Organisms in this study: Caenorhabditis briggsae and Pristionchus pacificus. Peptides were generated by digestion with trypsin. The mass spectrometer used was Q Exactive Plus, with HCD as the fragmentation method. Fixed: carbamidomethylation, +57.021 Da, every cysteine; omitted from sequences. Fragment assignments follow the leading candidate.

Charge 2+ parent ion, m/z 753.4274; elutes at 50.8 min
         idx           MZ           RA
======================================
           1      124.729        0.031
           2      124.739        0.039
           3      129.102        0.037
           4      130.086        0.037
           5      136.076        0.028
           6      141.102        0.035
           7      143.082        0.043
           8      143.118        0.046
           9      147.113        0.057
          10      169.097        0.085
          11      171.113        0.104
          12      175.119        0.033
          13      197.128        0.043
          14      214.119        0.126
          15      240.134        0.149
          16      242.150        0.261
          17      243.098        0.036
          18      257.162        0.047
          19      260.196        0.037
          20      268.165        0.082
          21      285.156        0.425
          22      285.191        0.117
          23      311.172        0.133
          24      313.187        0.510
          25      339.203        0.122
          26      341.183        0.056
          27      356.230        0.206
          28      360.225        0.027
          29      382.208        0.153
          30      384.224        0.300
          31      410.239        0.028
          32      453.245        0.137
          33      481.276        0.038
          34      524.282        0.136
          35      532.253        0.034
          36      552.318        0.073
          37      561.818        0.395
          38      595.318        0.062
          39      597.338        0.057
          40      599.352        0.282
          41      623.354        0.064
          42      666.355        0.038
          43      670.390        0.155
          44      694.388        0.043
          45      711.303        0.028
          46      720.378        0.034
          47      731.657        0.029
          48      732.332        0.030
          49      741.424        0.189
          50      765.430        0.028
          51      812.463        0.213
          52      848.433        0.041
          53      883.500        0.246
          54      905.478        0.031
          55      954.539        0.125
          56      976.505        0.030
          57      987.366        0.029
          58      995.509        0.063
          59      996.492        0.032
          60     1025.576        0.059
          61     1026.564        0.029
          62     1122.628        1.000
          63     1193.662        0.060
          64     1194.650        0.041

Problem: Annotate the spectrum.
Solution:
y(1) 147.113
y(4) 360.225
y(7) 599.352
y(8) 670.390
y(9) 741.424
y(10) 812.463
y(11) 883.500
y(12) 954.539
y(13) 1025.576
y(14) 1122.628
y(14)^2 561.818
y(15) 1193.662
y(15)^2 597.338
b(2) 171.113
b(3) 242.150
b(4) 313.187
b(5) 384.224
b(6) 481.276
b(7) 552.318
b(8) 623.354
b(9) 694.388
b(10) 765.430
y(1)-18 129.102
y(1)-17 130.086
a(2) 143.118
a(4) 285.191
a(5) 356.230
AP-28 internal 141.102
AA internal 143.082
AP internal 169.097
AAA internal 214.119
AAP internal 240.134
AAAA internal 285.156
AAAP internal 311.172
PAAAA internal 382.208
PAAAAA internal 453.245

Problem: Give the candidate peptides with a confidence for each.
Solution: AVAAAPAAAAAAPAAAAAK (confidence 99%)